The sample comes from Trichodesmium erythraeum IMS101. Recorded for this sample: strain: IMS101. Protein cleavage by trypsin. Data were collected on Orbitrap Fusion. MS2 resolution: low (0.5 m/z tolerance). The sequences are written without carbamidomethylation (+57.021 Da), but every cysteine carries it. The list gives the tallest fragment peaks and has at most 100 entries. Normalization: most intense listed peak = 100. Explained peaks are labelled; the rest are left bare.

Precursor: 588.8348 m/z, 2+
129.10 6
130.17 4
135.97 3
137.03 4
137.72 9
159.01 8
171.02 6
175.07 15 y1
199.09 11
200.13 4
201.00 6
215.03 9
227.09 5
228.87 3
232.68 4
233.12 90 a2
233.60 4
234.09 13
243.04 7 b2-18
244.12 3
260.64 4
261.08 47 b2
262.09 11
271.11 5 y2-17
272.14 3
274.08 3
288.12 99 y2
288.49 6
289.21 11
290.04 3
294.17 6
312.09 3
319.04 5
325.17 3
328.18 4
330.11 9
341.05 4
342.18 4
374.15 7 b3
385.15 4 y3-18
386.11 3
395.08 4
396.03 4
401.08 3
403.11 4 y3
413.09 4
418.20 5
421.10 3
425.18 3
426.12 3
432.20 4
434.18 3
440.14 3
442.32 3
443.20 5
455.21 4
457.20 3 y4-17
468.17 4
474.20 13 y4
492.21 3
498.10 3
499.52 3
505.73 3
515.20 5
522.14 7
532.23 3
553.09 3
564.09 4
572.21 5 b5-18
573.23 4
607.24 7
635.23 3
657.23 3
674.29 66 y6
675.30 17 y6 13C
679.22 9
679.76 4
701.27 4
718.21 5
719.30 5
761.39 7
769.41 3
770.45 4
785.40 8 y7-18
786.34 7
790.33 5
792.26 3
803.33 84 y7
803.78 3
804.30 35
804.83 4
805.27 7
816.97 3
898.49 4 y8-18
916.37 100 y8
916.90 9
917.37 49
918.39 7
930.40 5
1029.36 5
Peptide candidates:
  FLLESIADLR (almost certain)
Mass error: +0.0 ppm
Explained intensity: 55%
Bonds covered: 7 of 9
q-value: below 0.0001
Species: Trichodesmium erythraeum
Stretches of unproven order: F1-L2, S5-I6